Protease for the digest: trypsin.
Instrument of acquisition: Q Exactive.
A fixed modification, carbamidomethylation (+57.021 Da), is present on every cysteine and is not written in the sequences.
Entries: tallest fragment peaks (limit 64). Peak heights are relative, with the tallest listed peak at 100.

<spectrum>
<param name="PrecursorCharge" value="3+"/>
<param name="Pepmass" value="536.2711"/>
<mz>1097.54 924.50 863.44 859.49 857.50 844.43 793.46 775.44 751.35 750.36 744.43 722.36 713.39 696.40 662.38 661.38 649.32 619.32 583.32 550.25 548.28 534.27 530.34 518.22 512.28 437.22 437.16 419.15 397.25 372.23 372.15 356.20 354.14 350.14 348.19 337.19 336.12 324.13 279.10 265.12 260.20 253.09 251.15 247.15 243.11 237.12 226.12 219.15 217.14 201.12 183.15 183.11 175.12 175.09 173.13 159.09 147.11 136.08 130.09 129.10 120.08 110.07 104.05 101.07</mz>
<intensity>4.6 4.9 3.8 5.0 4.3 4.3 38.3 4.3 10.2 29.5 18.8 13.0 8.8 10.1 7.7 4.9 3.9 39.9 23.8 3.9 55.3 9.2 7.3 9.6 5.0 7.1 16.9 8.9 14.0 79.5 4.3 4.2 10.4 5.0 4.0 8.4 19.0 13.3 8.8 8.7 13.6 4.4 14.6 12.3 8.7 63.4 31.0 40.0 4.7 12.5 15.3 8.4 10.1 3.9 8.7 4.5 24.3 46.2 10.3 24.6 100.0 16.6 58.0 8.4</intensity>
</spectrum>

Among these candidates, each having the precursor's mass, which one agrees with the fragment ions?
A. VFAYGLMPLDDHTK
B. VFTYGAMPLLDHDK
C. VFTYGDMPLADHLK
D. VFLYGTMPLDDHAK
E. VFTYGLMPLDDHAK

Chosen: C (VFTYGDMPLADHLK). Ion matches (b and y): 2 for A, 3 for B, 10 for C, 2 for D and 3 for E.

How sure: firm, 99%
Annotated peaks:
| m/z | ion |
|---|---|
| 147.11 | y1 |
| 260.20 | y2 |
| 397.25 | y3 |
| 512.28 | y4 |
| 583.32 | y5 |
| 696.40 | y6 |
| 793.46 | y7 |
| 924.50 | y8 |
| 247.15 | b2 |
| 348.19 | b3 |
| 129.10 | y1-H2O |
| 130.09 | y1-NH3 |
| 775.44 | y7-H2O |
| 219.15 | a2 |
| 324.13 | int. ADH |
| 336.12 | int. YGD |
| 437.16 | int. TYGD |
| 437.22 | int. LADH |
| 534.27 | int. PLADH |
| 104.05 | immonium M |
| 110.07 | immonium H |
| 120.08 | immonium F |
| 136.08 | immonium Y |